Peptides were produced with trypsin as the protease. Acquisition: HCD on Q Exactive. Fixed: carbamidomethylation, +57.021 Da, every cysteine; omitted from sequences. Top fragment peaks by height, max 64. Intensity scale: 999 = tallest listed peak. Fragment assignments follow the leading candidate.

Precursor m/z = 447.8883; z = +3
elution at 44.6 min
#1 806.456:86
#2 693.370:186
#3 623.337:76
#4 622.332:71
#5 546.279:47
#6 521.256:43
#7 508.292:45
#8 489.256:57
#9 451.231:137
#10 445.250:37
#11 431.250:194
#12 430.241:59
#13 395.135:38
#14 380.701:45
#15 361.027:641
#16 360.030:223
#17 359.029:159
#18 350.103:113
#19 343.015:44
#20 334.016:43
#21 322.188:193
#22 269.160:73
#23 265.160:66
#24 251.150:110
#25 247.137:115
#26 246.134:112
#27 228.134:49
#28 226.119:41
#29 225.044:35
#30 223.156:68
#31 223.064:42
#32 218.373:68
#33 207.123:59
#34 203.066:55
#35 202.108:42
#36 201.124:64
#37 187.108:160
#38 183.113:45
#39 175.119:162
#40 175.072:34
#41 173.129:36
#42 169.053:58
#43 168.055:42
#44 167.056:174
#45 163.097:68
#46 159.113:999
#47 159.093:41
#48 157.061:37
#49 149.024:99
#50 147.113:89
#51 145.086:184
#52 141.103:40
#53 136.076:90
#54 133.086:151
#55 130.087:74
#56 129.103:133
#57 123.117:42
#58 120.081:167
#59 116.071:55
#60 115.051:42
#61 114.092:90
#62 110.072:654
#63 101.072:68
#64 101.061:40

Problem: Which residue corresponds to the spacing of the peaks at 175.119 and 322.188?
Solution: The observed gap, 147.069, agrees with the residue mass of phenylalanine (F), 147.068.

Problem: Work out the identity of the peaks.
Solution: 175.119 y(1); 322.188 y(2); 451.231 y(3); 226.119 y(3)++; 693.370 y(4); 806.456 y(5); 187.108 b(2); 159.113 a(2); 350.103 SDM(+15.99) internal; 120.081 Imm-F

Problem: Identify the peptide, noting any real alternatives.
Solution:
* SVSDM(+15.99)IK(+114.04)EFR (confidence 99%)

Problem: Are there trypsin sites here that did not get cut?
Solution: No missed sites.

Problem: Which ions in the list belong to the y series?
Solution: y1, y2, y3, y4 and y5.